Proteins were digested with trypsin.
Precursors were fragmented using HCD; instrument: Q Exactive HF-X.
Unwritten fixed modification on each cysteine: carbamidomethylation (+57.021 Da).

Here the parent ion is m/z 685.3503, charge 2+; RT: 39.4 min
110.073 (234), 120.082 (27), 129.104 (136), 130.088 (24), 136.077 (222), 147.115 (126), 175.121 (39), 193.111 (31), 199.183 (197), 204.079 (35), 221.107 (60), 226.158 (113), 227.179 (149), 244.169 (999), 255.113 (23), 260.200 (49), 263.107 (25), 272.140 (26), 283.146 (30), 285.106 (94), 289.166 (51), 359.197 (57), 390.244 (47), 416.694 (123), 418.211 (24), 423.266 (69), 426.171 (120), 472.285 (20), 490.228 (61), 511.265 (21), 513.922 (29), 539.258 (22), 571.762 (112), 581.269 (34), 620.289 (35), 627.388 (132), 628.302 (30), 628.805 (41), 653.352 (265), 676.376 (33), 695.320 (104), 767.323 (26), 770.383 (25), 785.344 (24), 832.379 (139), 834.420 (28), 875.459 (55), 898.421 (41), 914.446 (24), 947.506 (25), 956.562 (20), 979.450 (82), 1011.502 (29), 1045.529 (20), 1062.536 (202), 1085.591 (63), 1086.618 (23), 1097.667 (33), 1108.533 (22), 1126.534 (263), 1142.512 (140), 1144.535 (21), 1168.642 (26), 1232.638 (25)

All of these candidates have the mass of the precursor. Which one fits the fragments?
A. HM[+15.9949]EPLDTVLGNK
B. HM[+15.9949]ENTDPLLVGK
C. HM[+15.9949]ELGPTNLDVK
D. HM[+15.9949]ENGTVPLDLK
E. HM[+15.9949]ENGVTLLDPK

HM[+15.9949]ENGVTLLDPK, listed as E. Matched b and y ion counts: 4 for A, 4 for B, 4 for C, 5 for D and 10 for E.

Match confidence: probable
Annotated peaks: 110.073 imm. H, 129.104 y1-H2O, 130.088 y1-NH3, 147.115 y1, 221.107 b2-CH4SO, 226.158 y2-H2O, 244.169 y2, 285.106 b2, 359.197 y3, 472.285 y4, 620.289 b6-CH4SO, 653.352 p-CH4SO++, 767.323 b7-H2O, 834.420 b8-CH4SO, 898.421 b8, 947.506 b9-CH4SO, 956.562 y9, 1011.502 b9, 1062.536 b10-CH4SO, 1085.591 y10, 1108.533 b10-H2O, 1126.534 b10, 1168.642 y11-CH4SO, 1232.638 y11
Looks chimeric with: IIYFHNYENR/2 at m/z 684.84, with 175.121 y1, 227.179 b2, 289.166 y2, 390.244 b3, 418.211 y3, 695.320 y5, 832.379 y6, 979.450 y7, 1142.512 y8